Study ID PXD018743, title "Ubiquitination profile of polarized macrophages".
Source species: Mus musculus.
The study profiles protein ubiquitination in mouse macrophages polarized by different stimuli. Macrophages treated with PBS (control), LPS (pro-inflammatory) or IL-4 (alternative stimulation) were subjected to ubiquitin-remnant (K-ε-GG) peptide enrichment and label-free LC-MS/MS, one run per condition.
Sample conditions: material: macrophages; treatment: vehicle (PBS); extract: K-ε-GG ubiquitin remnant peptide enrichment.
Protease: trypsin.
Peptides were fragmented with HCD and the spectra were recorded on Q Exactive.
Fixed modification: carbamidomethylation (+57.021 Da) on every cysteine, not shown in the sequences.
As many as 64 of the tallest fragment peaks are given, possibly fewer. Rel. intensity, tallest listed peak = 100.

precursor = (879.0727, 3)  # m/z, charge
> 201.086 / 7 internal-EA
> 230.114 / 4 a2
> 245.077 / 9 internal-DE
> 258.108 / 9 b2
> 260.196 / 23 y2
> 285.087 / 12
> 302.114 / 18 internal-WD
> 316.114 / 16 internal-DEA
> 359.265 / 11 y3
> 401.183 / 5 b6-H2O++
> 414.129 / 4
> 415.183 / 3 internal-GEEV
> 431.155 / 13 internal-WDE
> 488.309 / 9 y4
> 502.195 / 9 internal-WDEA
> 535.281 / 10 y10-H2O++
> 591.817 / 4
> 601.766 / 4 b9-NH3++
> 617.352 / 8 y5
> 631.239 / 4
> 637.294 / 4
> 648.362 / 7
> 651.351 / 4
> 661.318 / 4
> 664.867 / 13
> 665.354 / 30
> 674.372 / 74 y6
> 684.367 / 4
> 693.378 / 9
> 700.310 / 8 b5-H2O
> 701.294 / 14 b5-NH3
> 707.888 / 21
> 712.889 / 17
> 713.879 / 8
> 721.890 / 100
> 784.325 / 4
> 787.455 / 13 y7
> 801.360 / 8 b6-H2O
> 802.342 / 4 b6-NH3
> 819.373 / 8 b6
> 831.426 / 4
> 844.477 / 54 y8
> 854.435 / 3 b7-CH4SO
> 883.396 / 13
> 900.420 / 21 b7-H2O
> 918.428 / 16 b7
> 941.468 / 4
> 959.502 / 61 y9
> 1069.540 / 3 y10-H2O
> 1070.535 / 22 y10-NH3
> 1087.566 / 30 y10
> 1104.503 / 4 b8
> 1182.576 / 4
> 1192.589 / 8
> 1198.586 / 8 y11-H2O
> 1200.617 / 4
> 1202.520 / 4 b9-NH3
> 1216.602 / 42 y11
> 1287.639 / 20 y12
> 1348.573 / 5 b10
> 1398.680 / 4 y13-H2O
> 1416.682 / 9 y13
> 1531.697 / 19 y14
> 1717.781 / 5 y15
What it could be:
1. QEK(+114.04)M(+15.99)ATVWDEAEQDGIGEEVLK: 0.90
Theoretical neutral mass: 2634.2119 Da
Precursor error: -5.9 ppm
Share of listed intensity explained: 69%
Bonds covered: 16 of 21
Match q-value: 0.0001
Protein's organism: Mus musculus
Order taken from the database: Q1-E2, K3-T6, L21-K22